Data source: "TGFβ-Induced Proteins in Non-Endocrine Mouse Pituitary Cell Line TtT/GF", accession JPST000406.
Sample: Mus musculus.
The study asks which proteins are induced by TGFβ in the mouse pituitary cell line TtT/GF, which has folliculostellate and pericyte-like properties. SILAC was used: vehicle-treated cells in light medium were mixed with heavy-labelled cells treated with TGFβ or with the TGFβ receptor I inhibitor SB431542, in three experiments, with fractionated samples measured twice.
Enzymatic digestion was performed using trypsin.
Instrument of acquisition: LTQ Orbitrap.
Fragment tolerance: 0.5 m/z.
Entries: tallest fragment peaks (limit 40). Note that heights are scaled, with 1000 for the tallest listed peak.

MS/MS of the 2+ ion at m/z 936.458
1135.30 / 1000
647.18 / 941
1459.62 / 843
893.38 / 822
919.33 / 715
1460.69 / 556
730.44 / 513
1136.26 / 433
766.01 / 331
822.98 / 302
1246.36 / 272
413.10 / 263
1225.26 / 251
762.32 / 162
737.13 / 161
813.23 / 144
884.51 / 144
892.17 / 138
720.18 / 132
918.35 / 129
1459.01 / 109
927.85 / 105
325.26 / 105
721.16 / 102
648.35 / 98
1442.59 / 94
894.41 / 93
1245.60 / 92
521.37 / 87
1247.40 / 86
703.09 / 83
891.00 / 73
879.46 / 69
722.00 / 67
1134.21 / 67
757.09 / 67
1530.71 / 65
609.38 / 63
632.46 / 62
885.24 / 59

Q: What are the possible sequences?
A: NLNAPVQPFEDPEHMK(+6) 99%

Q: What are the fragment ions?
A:
b_3-NH3: 325.26
b_4: 413.10
b_6: 609.38
y_10^2: 632.46
y_5: 647.18
y_5 iso1: 648.35
b_7-NH3: 720.18
y_12^2: 730.44
b_7: 737.13
y_6: 762.32
y_13^2: 766.01
y_14^2: 822.98
y_15^2: 879.46
y_7: 891.00
y_9: 1135.30
y_9 iso1: 1136.26
b_11: 1225.26
y_10-NH3: 1246.36
y_10-NH3 iso1: 1247.40
y_12-NH3: 1442.59
y_12: 1459.62
y_12 iso1: 1460.69
y_13: 1530.71

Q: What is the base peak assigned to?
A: The annotation at m/z 1135.30 is y_9, which stands for the last 9 residues (PFEDPEHMK), charge 1+.

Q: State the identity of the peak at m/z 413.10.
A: It is b_4 at m/z 413.10: the first 4 residues (NLNA), charge 1+.